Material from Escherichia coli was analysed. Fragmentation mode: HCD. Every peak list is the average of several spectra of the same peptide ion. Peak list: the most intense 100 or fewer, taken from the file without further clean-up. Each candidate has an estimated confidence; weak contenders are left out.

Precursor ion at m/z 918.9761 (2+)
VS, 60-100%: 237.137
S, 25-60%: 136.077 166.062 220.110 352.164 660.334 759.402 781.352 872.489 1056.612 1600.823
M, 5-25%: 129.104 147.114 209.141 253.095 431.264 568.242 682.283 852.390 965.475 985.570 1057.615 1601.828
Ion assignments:
- y1-H2O, 129.10
- y1, 147.11
- a2, 209.14
- b2, 237.14
- internal-HD, 253.10
- b3, 352.16
- y4, 431.26
- b5, 568.24
- y6, 660.33
- b6, 682.28
- y7, 759.40
- b7, 781.35
- b8, 852.39
- y8, 872.49
- b9, 965.48
- y9, 985.57
- y10, 1056.61
- y10 isotope, 1057.62
- y15, 1600.82
- y15 isotope, 1601.83
First choice: VHDTDNVAIIVNDNGLK (confidence 0.99)
Modifications: none
Elemental formula: C78H129N23O28
Calculated mass: 1835.9377 Da
Intensity explained: 84%
Backbone bonds with an ion: 11 of 16
Source protein: Galactarate dehydratase (L-threo-forming) (garD, P39829)
Protein positions: 18-34
Order taken from the database: V1-H2, T4-D5, N12-D13, N14-L16